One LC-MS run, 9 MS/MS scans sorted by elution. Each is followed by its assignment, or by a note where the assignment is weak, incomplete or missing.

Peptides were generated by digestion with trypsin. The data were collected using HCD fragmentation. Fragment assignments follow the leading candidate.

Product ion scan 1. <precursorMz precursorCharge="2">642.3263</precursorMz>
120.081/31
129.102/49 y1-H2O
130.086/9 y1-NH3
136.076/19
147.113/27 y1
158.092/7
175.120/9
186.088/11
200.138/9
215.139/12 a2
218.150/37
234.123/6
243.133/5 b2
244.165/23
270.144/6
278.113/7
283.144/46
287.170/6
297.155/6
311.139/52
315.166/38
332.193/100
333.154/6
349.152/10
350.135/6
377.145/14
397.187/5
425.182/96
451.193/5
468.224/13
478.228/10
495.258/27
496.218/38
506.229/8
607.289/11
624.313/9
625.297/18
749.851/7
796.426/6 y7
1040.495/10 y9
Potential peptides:
#1 LEDENADLHVK selected as M+1 (speculative, 30%)
#2 GGRGRPSGAEDPK (speculative, 10%)
The evidence is split between these peptides.
Precursor neutral mass: 1282.638 Da (M+1 peak)

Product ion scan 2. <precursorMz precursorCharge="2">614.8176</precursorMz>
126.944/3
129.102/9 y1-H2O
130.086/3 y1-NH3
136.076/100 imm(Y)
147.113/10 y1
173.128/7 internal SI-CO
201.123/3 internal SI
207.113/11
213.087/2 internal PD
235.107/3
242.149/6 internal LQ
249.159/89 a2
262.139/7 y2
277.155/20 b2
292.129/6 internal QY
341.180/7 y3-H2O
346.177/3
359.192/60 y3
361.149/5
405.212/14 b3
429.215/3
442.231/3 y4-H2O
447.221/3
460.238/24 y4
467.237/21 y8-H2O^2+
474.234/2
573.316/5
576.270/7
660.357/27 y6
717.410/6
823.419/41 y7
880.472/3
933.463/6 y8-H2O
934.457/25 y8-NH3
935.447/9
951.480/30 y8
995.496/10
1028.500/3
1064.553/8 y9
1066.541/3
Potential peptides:
#1 YLQYSITPDK selected as M+1 (firm, 99%)
Modified residues: none | Intensity explained: 87% | Organism: Stylophora pistillata | Precursor neutral mass: 1227.621 Da (M+1 peak)

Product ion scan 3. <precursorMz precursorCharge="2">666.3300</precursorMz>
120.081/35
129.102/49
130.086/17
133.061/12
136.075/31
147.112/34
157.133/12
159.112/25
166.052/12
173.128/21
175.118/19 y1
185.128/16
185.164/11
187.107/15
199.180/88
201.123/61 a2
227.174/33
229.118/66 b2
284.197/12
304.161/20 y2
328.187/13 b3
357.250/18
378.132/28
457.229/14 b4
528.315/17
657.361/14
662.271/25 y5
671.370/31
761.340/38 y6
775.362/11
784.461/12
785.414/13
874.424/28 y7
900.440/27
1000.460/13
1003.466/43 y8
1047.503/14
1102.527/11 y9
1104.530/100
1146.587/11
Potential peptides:
#1 DLVELVQDDER selected as M+1 (firm, 99%)
Modified residues: none | Intensity explained: 32% | Organism: Stylophora pistillata | Precursor neutral mass: 1330.645 Da (M+1 peak)

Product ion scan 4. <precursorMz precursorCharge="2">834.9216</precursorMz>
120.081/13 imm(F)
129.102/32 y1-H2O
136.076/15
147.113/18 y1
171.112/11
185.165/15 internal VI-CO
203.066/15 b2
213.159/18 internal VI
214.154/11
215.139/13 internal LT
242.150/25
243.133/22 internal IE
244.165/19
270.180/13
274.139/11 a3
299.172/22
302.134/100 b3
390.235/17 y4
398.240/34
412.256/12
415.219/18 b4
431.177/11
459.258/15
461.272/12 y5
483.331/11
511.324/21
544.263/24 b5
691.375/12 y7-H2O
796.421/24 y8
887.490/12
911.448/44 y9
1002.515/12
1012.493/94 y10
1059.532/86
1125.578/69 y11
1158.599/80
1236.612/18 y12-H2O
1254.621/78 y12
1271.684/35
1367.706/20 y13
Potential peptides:
#1 SDVIELTDSTFASGVK (firm, 99%)
Modified residues: none | Intensity explained: 61% | Precursor neutral mass: 1667.829 Da

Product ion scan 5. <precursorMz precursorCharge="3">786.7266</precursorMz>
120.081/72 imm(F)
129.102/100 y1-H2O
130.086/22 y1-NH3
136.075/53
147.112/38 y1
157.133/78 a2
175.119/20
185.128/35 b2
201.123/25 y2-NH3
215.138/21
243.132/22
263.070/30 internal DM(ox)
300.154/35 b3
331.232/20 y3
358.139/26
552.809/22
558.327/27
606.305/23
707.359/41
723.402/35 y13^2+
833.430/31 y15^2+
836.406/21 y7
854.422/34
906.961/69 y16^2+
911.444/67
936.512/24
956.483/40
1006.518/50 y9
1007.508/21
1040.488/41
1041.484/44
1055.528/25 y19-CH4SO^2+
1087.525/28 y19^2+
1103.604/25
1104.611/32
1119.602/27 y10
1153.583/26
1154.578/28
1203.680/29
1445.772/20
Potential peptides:
#1 ALDM(ox)VFGM(diox)PTKLGINEFDLAK (good, 90%)
Modified residues: oxidation on M4 and dioxidation on M8 | Intensity explained: 52% | Organism: Stylophora pistillata | Precursor neutral mass: 2357.158 Da

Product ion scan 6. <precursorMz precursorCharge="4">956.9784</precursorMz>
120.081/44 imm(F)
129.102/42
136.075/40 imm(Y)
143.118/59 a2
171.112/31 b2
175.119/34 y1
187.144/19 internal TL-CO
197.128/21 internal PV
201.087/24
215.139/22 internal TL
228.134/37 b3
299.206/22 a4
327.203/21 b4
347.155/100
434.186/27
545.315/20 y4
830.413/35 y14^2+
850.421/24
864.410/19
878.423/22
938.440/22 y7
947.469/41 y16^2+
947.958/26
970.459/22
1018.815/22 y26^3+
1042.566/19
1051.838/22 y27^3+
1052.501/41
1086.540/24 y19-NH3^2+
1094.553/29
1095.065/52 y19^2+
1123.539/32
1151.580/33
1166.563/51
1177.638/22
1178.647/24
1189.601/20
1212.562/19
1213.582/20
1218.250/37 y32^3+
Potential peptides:
#1 AVGVETLVFSC(cam)DQDLPVVYAPTGPVNRDYDDVRR selected as M+2 (good, 90%)
Modified residues: carbamidomethylation on C11 | Intensity explained: 50% | Precursor neutral mass: 3823.884 Da (M+2 peak)

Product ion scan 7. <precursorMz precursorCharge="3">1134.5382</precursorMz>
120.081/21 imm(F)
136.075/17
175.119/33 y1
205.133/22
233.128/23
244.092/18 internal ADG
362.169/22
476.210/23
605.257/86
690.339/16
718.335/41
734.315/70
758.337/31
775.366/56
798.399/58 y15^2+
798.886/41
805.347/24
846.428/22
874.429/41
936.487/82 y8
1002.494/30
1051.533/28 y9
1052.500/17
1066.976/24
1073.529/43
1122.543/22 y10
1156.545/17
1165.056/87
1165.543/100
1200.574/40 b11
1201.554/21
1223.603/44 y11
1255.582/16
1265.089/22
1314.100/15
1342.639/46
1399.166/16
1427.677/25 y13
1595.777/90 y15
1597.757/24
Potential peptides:
#1 AFENELGVQDPVGFWDPAGFTADGSVENFKR selected as M+2 (good, 85%)
Modified residues: none | Intensity explained: 31% | Precursor neutral mass: 3400.593 Da (M+2 peak)

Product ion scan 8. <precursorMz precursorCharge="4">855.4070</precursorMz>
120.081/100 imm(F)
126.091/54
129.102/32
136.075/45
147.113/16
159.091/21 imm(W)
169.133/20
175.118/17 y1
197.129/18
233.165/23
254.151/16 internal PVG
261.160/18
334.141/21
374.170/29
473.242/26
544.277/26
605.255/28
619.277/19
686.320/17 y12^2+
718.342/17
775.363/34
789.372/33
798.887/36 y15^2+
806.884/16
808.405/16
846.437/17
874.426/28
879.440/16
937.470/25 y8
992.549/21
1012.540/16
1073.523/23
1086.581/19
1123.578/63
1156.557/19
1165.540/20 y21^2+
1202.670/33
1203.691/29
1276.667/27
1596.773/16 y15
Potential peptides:
#1 AFENELSVQAPVGFW(diox)DPAGFTADGSVEDFKR (speculative, 35%)
Precursor neutral mass: 3417.599 Da

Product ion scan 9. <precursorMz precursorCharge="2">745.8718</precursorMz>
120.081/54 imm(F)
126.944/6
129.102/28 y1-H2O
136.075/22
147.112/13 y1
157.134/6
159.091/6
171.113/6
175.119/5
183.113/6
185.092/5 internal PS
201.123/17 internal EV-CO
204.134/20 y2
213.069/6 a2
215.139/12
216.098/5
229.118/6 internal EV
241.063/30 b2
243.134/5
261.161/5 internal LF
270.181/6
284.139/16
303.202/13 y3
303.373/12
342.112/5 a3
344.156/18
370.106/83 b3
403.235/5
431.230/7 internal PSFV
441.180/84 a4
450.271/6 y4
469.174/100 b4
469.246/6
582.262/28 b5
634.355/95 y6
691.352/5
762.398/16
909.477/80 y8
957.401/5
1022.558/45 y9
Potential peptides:
#1 C(pyrocam)PEVLFQPSFVGK (fair, 75%)
Precursor neutral mass: 1489.729 Da